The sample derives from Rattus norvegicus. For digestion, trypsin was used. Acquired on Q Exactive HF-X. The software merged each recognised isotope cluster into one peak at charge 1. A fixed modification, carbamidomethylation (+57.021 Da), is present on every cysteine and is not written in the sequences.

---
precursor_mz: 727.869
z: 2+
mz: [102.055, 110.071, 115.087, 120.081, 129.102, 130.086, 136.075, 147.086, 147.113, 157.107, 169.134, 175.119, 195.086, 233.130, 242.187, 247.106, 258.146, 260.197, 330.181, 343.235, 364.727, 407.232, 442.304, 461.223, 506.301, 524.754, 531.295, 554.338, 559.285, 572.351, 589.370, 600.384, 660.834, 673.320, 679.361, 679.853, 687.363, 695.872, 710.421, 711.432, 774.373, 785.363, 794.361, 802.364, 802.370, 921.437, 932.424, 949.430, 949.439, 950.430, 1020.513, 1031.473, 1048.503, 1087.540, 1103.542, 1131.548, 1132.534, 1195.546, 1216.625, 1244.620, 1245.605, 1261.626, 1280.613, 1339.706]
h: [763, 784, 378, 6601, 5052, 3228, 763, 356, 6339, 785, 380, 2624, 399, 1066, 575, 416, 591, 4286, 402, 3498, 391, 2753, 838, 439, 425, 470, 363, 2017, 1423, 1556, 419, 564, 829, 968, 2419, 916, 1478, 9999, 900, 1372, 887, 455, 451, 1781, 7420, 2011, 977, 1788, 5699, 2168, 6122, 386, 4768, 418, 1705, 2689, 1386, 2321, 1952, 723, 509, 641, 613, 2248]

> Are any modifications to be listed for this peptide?
Yes, the peptide is modified: oxidation on M10.

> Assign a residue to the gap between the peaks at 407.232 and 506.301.
The separation is 99.069, consistent with valine (V) at residue mass 99.068.

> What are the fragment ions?
147.113 [y(1) +K] | 260.197 [y(2) +L] | 407.232 [y(3) +M[+15.9949]] | 506.301 [y(4) +V] | 559.285 [b(5)] | 673.320 [b(6) +N] | 802.370 [b(7) +E] | 949.439 [b(8) +F] | 1048.503 [b(9) +V] | 524.754 [b(9)^2+] | 1195.546 [b(10) +M[+15.9949]] | 129.102 [y(1)-H2O] | 130.086 [y(1)-NH3] | 242.187 [y(2)-H2O] | 343.235 [y(3)-CH4SO] | 442.304 [y(4)-CH4SO] | 589.370 [y(5)-CH4SO] | 1280.613 [y(11)-H2O] | 1031.473 [b(9)-NH3] | 1131.548 [b(10)-CH4SO] | 1244.620 [b(11)-CH4SO] | 774.373 [a(7)] | 921.437 [a(8)] | 1020.513 [a(9)] | 695.872 [precursor-CH4SO^2+] | 102.055 [immonium E] | 120.081 [immonium F]

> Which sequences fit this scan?
RTTAENEFVM[+15.9949]LK - secure

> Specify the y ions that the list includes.
y1, y2, y3 and y4.

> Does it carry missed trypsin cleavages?
1 (after R1).